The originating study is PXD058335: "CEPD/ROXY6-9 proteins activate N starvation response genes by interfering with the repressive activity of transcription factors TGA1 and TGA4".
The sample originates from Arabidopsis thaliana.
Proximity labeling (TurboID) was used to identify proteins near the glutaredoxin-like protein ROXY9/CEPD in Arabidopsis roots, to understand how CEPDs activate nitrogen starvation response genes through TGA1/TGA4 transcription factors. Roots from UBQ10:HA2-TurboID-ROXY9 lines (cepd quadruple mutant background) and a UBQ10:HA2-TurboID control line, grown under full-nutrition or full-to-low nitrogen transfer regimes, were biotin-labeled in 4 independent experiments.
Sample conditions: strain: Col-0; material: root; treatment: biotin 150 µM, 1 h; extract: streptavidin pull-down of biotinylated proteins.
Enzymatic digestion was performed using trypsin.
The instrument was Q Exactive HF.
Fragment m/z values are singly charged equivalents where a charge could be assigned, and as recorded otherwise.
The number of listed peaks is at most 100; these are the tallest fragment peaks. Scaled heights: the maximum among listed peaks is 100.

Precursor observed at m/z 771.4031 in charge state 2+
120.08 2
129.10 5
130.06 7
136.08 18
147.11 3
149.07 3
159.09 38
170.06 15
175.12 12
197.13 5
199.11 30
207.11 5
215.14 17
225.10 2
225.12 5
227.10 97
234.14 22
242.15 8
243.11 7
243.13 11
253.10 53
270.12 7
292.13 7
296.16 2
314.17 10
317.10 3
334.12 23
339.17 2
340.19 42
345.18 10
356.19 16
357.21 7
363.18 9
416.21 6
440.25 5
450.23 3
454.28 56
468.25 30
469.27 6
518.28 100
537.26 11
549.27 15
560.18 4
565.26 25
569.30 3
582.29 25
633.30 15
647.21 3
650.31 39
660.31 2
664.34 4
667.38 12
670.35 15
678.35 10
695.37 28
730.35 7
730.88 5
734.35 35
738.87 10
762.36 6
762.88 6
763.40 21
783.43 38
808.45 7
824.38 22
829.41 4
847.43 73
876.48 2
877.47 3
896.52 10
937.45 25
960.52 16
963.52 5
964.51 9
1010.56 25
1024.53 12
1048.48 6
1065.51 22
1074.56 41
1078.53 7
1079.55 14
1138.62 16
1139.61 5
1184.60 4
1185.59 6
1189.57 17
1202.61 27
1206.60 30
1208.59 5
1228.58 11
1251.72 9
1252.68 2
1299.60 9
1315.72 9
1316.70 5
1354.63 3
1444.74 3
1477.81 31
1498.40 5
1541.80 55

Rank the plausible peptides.
PEIQNILTDPVM[Oxidation]R
Conf.: 0.98

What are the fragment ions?
y4 at 518.28, b2 at 227.10, y7 at 847.43, y4-CH4SO at 454.28, parent at 1541.80, b3 at 340.19, y9 at 1074.56, y7-CH4SO at 783.43, y6 at 734.35, b4 at 468.25, a2 at 199.11, b6 at 695.37, y10 at 1202.61, b5-NH3 at 565.26, b5 at 582.29, y9-CH4SO at 1010.56, internal LT at 215.14, y10-CH4SO at 1138.62, y8 at 960.52, internal IQN at 356.19, y6-CH4SO at 670.35, y5 at 633.30, y1 at 175.12, b9 at 1024.53, a6 at 667.38, internal EI at 243.13, b6-NH3 at 678.35, y8-CH4SO at 896.52, internal IQ at 242.15, internal QN at 243.11, b7 at 808.45, y10-NH3 at 1185.59, a4 at 440.25, internal PV at 197.13, internal EI-H2O at 225.12, y10-H2O at 1184.60, y12 at 1444.74, y5-CH4SO at 569.30, b4-H2O at 450.23

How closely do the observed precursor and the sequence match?
-0.2 ppm, based on a calculated m/z of 771.4032.

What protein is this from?
Hsp70-Hsp90 organizing protein 1 (HOP1, Q9LNB6), residues 522 to 534; number of other genes with the same peptide: 4.

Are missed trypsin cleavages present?
None.

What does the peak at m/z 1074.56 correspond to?
m/z: 1074.56 | Ion: y9 | Description: the last 9 residues (NILTDPVMR), charge 1+